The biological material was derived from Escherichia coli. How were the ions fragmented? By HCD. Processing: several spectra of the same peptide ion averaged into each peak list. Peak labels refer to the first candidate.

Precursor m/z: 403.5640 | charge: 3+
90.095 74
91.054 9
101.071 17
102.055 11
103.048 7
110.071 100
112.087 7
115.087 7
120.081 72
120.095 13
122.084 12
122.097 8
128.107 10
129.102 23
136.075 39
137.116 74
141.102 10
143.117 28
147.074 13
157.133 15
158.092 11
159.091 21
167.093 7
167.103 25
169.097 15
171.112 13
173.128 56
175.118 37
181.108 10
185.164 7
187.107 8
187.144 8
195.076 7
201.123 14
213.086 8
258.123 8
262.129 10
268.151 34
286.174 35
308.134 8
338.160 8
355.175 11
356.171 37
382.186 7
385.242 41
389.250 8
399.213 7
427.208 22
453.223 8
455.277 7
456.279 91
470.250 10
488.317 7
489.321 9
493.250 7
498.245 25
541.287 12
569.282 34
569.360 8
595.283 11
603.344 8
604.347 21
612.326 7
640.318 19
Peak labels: imm. H = 110.07 | y4 = 456.28 | imm. F = 120.08 | y3 = 385.24 | b3 = 356.17 | y2 = 286.17 | b6 = 569.28 | b5 = 498.25 | b4 = 427.21 | b7 = 640.32 | a6 = 541.29 | a5 = 470.25 | y5 = 569.36 | b3-H2O = 338.16 | a4 = 399.21 | a7 = 612.33
Best hit: FAHAAAAIAVTR(+10)
Match probability: 0.99
Theoretical neutral mass: 1207.6701 Da; Cleavages seen: 8 of 11; Protein: Ribokinase (rbsK, P0A9J6); Taxon: Escherichia coli; Residues whose order the peaks leave open: F1-H3, T11-R12